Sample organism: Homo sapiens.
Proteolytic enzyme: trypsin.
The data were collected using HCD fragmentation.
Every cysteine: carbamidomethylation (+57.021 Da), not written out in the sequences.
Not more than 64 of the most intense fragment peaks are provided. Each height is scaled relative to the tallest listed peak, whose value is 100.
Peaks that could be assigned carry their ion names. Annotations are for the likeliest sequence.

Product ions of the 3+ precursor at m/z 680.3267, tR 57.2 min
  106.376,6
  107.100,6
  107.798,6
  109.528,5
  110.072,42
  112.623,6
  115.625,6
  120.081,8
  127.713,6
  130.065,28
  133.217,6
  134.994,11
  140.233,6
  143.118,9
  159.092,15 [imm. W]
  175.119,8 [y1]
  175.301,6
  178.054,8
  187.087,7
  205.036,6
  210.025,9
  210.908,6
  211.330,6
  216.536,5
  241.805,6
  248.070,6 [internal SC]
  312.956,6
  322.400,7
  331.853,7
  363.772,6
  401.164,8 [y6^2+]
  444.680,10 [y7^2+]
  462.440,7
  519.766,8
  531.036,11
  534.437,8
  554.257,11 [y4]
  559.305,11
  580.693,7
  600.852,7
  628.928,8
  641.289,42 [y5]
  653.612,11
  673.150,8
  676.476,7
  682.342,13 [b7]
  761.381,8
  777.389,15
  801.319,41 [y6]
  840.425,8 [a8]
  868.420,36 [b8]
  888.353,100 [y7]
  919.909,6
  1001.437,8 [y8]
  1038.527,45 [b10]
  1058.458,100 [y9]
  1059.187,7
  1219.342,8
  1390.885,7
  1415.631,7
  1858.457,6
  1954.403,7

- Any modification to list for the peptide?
  No modifications to list.

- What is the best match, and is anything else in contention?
    LPEGSPTWLGISCSSYER	confident, 99%

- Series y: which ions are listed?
  y1, y4, y5, y6, y7, y8 and y9.

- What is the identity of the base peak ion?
  m/z 1058.458 is due to y9, that is, the last 9 residues (GISCSSYER), charge 1+.